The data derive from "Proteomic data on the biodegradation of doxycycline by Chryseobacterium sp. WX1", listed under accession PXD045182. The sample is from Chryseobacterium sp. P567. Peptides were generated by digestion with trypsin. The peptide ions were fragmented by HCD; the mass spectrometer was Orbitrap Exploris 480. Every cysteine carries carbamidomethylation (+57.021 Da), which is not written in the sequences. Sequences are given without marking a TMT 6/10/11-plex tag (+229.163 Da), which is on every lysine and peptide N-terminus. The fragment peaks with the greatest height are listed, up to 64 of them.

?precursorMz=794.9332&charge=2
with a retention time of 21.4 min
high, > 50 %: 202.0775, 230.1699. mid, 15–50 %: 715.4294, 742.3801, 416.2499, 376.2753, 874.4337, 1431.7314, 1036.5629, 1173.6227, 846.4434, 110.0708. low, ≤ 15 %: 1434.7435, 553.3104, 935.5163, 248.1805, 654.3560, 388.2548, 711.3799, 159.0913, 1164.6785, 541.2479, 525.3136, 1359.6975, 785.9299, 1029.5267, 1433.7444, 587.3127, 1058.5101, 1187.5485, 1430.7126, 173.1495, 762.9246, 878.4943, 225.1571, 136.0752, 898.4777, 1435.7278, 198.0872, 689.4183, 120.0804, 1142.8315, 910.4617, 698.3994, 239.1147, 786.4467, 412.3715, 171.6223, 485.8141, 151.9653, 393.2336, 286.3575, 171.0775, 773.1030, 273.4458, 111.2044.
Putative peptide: WHTGYPGGQK
Estimated probability: 99%
PTMs: only the fixed ones
Molecular formula: C68[13C]8H111N17[15N]2O18
Monoisotopic mass: 1587.8564 Da
Error: -2.8 ppm
Bonds covered: 6 of 9
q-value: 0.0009
Observed mass: 1587.852 Da
Termini: one end was not made by the enzyme
Order not shown by the fragments: P6-Q9
Peak identities: 110.0708 -> H immonium, 136.0752 -> Y immonium, 159.0913 -> W immonium, 230.1699 -> whole tag, 239.1147 -> internal HT, 376.2753 -> y1+, 388.2548 -> a1+, 416.2499 -> b1+, 525.3136 -> a2+, 553.3104 -> b2+, 587.3127 -> y9++, 654.3560 -> b3+, 698.3994 -> y5-NH3+, 711.3799 -> b4+, 715.4294 -> y5+, 785.9299 -> precursor-H2O++, 846.4434 -> a5+, 874.4337 -> b5+, 878.4943 -> y6+, 935.5163 -> y7+, 1036.5629 -> y8+, 1173.6227 -> y9+